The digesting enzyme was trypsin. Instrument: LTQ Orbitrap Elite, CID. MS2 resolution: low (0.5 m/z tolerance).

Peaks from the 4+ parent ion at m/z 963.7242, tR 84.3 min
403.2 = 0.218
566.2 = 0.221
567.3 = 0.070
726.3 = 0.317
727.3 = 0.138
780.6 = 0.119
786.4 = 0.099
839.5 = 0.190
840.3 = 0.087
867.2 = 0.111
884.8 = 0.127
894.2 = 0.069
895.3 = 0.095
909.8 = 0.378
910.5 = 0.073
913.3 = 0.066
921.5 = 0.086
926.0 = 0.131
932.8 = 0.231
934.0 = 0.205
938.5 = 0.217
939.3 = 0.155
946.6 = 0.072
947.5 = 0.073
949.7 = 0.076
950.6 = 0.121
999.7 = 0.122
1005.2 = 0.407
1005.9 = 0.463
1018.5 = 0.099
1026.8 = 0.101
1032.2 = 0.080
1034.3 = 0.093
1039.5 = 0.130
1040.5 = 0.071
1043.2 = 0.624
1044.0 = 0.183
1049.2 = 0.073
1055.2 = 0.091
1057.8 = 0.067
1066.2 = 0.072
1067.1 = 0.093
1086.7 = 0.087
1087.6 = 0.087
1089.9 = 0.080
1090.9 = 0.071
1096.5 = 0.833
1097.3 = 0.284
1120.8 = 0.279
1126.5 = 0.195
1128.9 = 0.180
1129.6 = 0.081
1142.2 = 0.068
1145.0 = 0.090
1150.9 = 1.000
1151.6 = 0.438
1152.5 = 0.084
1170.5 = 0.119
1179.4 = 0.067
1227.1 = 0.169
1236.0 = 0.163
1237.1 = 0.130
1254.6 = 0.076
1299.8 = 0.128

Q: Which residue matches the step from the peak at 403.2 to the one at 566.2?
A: They sit 163.0 apart, and that matches tyrosine (Y) (residue mass 163.1).

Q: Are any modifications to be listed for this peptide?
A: Yes, the peptide is modified: carbamidomethylation on C29.

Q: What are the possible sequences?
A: {"GLIYNEVHLHAPHAEQLEGFTLQQSAELC[+57.0215]YPMR": "confident"}

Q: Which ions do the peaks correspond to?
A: 403.2 y(3); 566.2 y(4); 726.3 y(5); 839.5 y(6); 1126.5 y(9); 1026.8 b(18) 2+; 1055.2 b(19) 2+; 1128.9 b(20) 2+; 1299.8 b(23) 2+; 909.8 b(24) 3+; 1005.2 b(27) 3+; 1043.2 b(28) 3+; 1096.5 b(29) 3+; 938.5 y(24) 3+ or b(25) 3+; 1039.5 b(9) or y(8); 1150.9 y(19) 2+ or b(30) 3+; 567.3 y(4) isotope; 727.3 y(5) isotope; 840.3 y(6) isotope

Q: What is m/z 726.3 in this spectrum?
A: The peak at m/z 726.3 is y(5): the last 5 residues (CYPMR), charge 1+.

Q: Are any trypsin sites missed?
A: Count: 0.

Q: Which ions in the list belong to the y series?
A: y3, y4, y5, y6 and y9.